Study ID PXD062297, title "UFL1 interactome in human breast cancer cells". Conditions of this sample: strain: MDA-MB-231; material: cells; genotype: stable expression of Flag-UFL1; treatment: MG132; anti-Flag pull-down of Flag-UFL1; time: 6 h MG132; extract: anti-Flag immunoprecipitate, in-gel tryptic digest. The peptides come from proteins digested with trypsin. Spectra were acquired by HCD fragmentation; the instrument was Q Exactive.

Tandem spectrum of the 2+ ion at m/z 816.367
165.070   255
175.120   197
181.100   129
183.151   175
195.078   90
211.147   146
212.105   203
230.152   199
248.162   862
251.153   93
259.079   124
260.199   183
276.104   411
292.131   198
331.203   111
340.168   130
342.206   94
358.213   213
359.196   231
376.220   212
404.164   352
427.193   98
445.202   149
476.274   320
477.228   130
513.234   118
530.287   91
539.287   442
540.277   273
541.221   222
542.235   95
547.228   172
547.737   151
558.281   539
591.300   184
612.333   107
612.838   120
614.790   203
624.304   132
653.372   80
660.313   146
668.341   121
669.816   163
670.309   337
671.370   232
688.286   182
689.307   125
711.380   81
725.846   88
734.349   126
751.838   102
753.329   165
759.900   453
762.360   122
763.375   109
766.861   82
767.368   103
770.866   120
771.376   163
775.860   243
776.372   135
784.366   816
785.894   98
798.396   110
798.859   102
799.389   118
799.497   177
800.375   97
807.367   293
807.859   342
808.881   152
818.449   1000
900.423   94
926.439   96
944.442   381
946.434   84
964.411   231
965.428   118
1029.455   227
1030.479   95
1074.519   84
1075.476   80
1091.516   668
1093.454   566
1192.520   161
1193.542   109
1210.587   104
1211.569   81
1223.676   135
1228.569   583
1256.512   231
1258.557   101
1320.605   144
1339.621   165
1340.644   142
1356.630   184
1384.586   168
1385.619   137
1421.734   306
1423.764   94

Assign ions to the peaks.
{"248.162": "y2", "376.220": "y3", "539.287": "y4", "944.442": "y7", "1091.516": "y8", "1228.569": "y9", "614.790": "y9^2", "1356.630": "y10", "276.104": "b2", "404.164": "b3", "541.221": "b4", "688.286": "b5", "964.411": "b7", "1093.454": "b8", "547.228": "b8^2", "1256.512": "b9", "1384.586": "b10", "230.152": "y2-H2O", "358.213": "y3-H2O", "359.196": "y3-NH3", "926.439": "y7-H2O", "1339.621": "y10-NH3", "669.816": "y10-H2O^2", "670.309": "y10-NH3^2", "212.105": "b2-CH4SO", "259.079": "b2-NH3", "1029.455": "b8-CH4SO", "1192.520": "b9-CH4SO", "784.366": "precursor-CH4SO^2", "807.367": "precursor-H2O^2", "807.859": "precursor-NH3^2", "292.131": "int YQ", "542.235": "int QHFE"}

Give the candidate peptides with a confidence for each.
M[+15.9949]QQHFEFEYQTK (0.99)